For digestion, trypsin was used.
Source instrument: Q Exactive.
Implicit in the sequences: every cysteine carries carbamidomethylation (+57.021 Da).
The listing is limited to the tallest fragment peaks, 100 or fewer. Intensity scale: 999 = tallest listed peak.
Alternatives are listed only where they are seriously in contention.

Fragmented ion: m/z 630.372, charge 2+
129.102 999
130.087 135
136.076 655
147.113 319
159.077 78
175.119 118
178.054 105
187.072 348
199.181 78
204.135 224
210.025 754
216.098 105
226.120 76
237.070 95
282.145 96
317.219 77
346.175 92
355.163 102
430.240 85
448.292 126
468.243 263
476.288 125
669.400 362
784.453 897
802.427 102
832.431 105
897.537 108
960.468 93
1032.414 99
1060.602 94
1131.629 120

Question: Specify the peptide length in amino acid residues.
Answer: Length: 11 residues.

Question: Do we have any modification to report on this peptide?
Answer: No reportable modification.

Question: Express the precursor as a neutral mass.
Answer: Neutral mass = 2 × (m/z − 1.00728) = 1258.729 Da.

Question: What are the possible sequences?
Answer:
- KAYLPQELLGK [99%]

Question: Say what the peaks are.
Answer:
mz,ion
129.102,y1-H2O
130.087,y1-NH3
136.076,imm. Y
147.113,y1
204.135,y2
226.120,internal PQ
317.219,y3
346.175,b3-NH3
355.163,internal PQE
448.292,a4
468.243,internal LPQE
476.288,b4
669.400,y6-H2O
784.453,y7
897.537,y8
1060.602,y9
1131.629,y10

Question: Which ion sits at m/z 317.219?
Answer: m/z 317.219 = y3; the last 3 residues (LGK), charge 1+.

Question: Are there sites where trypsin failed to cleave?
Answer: 1 missed: after K1.

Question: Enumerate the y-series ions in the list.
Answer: y1, y2, y3, y7, y8, y9 and y10.